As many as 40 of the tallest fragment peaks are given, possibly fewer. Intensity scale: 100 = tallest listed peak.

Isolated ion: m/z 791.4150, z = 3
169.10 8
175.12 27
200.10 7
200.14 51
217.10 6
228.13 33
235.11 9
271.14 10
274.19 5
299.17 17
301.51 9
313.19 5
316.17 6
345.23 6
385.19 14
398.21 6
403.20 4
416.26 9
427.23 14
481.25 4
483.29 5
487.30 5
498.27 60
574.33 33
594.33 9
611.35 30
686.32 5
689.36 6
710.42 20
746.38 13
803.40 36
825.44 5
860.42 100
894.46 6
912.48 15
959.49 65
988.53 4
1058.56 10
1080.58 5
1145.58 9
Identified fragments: {"PA internal": 169.10, "y1": 175.12, "AQ internal": 200.10, "a2": 200.14, "FS-H2O internal": 217.10, "b2": 228.13, "FS internal": 235.11, "AQA internal": 271.14, "y2": 274.19, "b3": 299.17, "QAL internal": 313.19, "PAF internal": 316.17, "y3": 345.23, "SPAF internal": 403.20, "y4": 416.26, "b4": 427.23, "b5-NH3": 481.25, "y5": 487.30, "b5": 498.27, "y6": 574.33, "b6-NH3": 594.33, "b6": 611.35, "y7": 689.36, "b7": 710.42, "y8": 746.38, "y9": 803.40, "b8": 825.44, "y10": 860.42, "b9-H2O": 894.46, "b9": 912.48, "y11": 959.49, "y12": 1058.56, "b11": 1080.58, "y13": 1145.58}
Proposed sequence: (cam)-AVAQALVDSPAFSVVGGGDSAAAVR (75%); else none of these (25%)

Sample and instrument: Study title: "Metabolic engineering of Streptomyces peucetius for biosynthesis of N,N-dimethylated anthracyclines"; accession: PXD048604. Derived from Streptomyces peucetius subsp. caesius. The protease here was trypsin. The measurements used Q Exactive HF as the mass spectrometer and HCD for fragmentation.